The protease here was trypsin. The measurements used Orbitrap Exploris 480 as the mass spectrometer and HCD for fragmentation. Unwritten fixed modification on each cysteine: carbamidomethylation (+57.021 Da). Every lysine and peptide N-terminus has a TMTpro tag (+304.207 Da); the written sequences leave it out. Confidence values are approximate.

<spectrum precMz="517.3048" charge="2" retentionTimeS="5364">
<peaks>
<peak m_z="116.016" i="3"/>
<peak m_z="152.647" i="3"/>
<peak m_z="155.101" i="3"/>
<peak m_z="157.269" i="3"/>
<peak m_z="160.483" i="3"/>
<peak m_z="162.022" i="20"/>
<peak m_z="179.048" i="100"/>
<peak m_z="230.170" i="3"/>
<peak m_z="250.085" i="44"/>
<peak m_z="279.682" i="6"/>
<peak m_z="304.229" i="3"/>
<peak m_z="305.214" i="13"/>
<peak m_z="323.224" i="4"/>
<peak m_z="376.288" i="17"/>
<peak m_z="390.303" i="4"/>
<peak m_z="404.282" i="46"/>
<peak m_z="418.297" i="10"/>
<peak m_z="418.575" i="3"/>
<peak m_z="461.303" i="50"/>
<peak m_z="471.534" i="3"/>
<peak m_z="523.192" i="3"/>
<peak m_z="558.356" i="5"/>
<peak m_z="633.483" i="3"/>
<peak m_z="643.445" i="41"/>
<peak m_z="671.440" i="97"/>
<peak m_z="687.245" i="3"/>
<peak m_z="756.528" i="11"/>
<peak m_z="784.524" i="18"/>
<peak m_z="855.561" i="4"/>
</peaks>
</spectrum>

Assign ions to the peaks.
y1 (179.048), y2 (250.085), tag ion (305.214), a1 (376.288), b1 (404.282), b2 (461.303), b3 (558.356), a4 (643.445), b4 (671.440), a5 (756.528), b5 (784.524), b6 (855.561)

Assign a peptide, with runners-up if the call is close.
* VGPLLAC (prob. 99%)

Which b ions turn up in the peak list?
b1, b2, b3, b4, b5 and b6.

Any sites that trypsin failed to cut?
No missed sites.

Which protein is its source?
Eosinophil peroxidase (EPX, P11678), residues 629 to 635 (not unique: other genes encoding it, 2).

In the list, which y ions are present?
y1 and y2.